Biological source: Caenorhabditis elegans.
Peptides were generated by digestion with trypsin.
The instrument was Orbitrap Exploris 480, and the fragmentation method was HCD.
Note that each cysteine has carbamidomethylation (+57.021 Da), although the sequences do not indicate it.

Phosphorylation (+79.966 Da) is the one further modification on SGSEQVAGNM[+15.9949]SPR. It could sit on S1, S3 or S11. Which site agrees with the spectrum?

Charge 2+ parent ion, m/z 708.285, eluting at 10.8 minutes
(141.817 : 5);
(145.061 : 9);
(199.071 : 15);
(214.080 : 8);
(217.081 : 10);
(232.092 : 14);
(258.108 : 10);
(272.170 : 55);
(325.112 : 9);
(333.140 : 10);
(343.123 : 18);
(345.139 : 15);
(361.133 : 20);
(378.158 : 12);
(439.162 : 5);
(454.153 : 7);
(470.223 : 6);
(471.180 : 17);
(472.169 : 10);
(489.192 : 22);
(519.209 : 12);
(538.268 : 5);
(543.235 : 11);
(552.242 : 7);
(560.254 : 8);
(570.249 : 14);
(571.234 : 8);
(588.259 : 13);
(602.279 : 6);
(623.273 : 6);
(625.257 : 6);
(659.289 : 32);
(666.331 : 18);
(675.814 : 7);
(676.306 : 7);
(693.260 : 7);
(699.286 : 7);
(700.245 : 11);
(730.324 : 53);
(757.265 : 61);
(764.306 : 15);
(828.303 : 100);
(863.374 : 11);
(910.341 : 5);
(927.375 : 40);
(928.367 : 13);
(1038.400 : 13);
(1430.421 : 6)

Ion(s) y6 at 757.265, y7 at 828.303 and y8 at 927.375: match for S11, no match for S3. A fit to y6 at 757.265, y7 at 828.303 and y8 at 927.375 is obtained with S11 and not with S1. The answer is S11, corresponding to SGSEQVAGNM[+15.9949]S[+79.9663]PR.

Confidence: 0.99
Peaks accounted for: 145.061 -> b2, 199.071 -> internal-SE-H2O, 214.080 -> b3-H2O, 217.081 -> internal-SE, 232.092 -> b3, 258.108 -> internal-EQ, 272.170 -> y2, 333.140 -> a4, 343.123 -> b4-H2O, 345.139 -> internal-SEQ, 361.133 -> b4, 439.162 -> y3, 471.180 -> b5-H2O, 472.169 -> b5-NH3, 489.192 -> b5, 519.209 -> y9-H2O^2+, 570.249 -> b6-H2O, 571.234 -> b6-NH3, 588.259 -> b6, 659.289 -> b7, 700.245 -> y5, 730.324 -> y7-H3PO4, 757.265 -> y6, 764.306 -> y7-CH4SO, 828.303 -> y7, 863.374 -> y8-CH4SO, 910.341 -> y8-NH3, 927.375 -> y8, 1038.400 -> y9-NH3